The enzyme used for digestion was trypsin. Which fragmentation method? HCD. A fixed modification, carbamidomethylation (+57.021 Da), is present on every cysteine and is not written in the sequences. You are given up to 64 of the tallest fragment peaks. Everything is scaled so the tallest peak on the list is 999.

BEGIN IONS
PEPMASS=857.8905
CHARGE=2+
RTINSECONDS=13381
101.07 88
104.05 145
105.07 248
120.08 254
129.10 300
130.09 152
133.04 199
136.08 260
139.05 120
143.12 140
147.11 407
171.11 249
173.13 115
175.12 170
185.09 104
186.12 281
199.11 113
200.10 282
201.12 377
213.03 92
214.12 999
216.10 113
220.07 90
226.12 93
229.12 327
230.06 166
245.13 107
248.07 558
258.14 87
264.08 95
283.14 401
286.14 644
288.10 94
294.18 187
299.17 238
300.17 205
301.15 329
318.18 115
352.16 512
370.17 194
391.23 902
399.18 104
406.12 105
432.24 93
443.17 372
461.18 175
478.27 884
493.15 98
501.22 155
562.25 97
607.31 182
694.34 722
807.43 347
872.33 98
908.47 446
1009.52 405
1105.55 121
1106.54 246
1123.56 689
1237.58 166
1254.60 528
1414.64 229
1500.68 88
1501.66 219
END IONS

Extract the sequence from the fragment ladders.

Taking the precursor at m/z 857.8905 with its charge of 2+, we get a neutral mass of 1713.766 Da.

The y ions, taken from the C-terminus, build up from water plus a proton (19.018):
y1 147.11: +128.09 = K
y2 294.18: +147.07 = F
y3 391.23: +97.05 = P
y4 478.27: +87.04 = S
y5 607.31: +129.04 = E
y6 694.34: +87.03 = S
y8 908.47: +214.13 = maybe L/I + T; order not shown
y9 1009.52: +101.05 = T
y10 1123.56: +114.04 = N
y11 1254.60: +131.04 = M
y12 1414.64: +160.04 = C(+57.02)
y13 1501.66: +87.02 = S
From the end of the y ladder to the whole peptide (MH+): 213.11 = maybe G + R, or N + V; order not shown

Start at 1.007 (a proton) and follow the b series from the N-terminus:
b2 214.12: +213.11 = maybe G + R, or N + V; order not shown
b3 301.15: +87.03 = S
b4 461.18: +160.03 = C(+57.02)

What the steps support is [gap 213.11]SCMNT[gap 214.13]SESPFK; they leave the rest open.

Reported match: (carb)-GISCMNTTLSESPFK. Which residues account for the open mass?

- (carb)-GI: calculated 213.111, observed 213.11
- TL: calculated 214.132, observed 214.13
The peptide's calculated mass is 1713.770 Da.

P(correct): 99%
Annotation: 147.11 [y1], 294.18 [y2], 391.23 [y3], 478.27 [y4], 607.31 [y5], 694.34 [y6], 908.47 [y8], 1009.52 [y9], 1123.56 [y10], 1254.60 [y11], 1414.64 [y12], 1501.66 [y13], 214.12 [b2], 301.15 [b3], 461.18 [b4], 129.10 [y1-H2O], 130.09 [y1-NH3], 1105.55 [y10-H2O], 1106.54 [y10-NH3], 1237.58 [y11-NH3], 283.14 [b3-H2O], 443.17 [b4-H2O], 186.12 [a2], 173.13 [int(IS-CO)], 185.09 [int(SP)], 201.12 [int(IS)], 216.10 [int(NT)], 220.07 [int(SC-CO)], 230.06 [int(SC-H2O)], 245.13 [int(PF)], 248.07 [int(SC)], 406.12 [int(CMN)], 493.15 [int(SCMN)], 104.05 [Imm-M], 120.08 [Imm-F], 133.04 [Imm-C(cam)]